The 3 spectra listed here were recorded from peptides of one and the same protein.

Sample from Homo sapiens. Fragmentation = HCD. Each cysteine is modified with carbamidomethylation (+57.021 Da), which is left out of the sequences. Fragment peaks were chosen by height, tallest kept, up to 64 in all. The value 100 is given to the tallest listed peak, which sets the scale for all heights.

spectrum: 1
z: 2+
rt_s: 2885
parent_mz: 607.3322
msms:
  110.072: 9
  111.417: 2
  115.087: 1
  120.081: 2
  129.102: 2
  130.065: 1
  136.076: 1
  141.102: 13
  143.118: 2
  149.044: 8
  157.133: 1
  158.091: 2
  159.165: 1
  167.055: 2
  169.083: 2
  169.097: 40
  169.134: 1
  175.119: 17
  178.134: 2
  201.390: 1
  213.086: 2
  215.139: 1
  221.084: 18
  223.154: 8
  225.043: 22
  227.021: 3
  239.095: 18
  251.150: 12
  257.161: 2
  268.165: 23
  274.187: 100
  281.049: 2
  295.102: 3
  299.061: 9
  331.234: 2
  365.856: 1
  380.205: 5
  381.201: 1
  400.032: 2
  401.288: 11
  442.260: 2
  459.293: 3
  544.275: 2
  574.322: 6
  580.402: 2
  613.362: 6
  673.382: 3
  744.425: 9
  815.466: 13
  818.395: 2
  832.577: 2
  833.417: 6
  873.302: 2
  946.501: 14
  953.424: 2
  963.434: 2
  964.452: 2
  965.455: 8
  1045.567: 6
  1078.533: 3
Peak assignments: y3 +ALK (331.234); y4 +Q (459.293); y5 +D (574.322); y6 +V (673.382); y7 +A (744.425); y8 +A (815.466); y9 +M (946.501); y10 +V (1045.567); b2 +PA (169.097); b3 +V (268.165); y1-H2O (129.102); a2 (141.102)
Assignment: PAVMAAVDQALK
Chance of being right: 99%

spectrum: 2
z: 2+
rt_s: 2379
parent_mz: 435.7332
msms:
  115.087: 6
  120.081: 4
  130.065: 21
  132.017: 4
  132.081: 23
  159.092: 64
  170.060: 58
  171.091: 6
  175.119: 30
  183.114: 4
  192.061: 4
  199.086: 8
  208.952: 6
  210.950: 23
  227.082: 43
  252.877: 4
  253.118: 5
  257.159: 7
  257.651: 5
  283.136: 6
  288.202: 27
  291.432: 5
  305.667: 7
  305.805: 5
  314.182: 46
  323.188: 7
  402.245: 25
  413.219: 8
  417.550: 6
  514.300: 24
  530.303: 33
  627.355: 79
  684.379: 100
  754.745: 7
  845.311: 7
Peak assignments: y1 +R (175.119); y2 +I (288.202); y3 +N (402.245); y4 +Q (530.303); y5 +P (627.355); y5 2+ (314.182); y6 +G (684.379); y5-NH3 2+ (305.667); immonium W (159.092)
Assignment: WGPQNIR
Chance of being right: 99%

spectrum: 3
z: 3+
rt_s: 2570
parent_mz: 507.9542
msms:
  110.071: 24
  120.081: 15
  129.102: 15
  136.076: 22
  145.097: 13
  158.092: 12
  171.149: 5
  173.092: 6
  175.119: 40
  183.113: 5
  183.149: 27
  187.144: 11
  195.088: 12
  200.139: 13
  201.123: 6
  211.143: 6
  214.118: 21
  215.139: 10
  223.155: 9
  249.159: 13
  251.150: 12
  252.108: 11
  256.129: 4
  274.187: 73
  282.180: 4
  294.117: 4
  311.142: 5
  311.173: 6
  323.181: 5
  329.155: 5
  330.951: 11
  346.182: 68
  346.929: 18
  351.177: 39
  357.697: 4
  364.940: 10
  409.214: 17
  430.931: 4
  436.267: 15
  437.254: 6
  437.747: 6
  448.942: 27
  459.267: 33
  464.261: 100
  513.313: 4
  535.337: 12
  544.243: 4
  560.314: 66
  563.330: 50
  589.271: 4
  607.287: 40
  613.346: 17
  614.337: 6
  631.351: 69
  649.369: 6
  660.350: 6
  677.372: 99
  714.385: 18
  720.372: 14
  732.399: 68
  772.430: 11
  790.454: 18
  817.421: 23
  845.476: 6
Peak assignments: y1 +R (175.119); y3 +GN (346.182); y4 +L (459.267); y5 +T (560.314); y6 +A (631.351); y7 +T (732.399); y8 +I (845.476); b2 +HG (195.088); b3 +G (252.108); b4 +V (351.177); b5 +I (464.261); b6 +V (563.330); b7 +N (677.372); b8 +I (790.454); y1-NH3 (158.092); y3-NH3 (329.155); y6-H2O (613.346); y7-H2O (714.385); y7-H2O 2+ (357.697); b7-NH3 (660.350); b9-H2O 2+ (437.254); b9-NH3 2+ (437.747); a4 (323.181); a5 (436.267); a6 (535.337); int(TA-CO) (145.097); int(TA) (173.092); int(IT-CO) (187.144); int(VN) (214.118); int(IT) (215.139); immonium H (110.071)
Assignment: HGGVIVNITATLGNR
Chance of being right: 99%

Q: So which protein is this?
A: Peroxisomal 2,4-dienoyl-CoA reductase [(3E)-enoyl-CoA-producing] (DECR2, Q9NUI1).

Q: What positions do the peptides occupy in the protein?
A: PAVMAAVDQALK (91-102), HGGVIVNITATLGNR (156-170), WGPQNIR (196-202).

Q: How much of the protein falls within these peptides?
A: That is 34 of 292 residues, so 12%.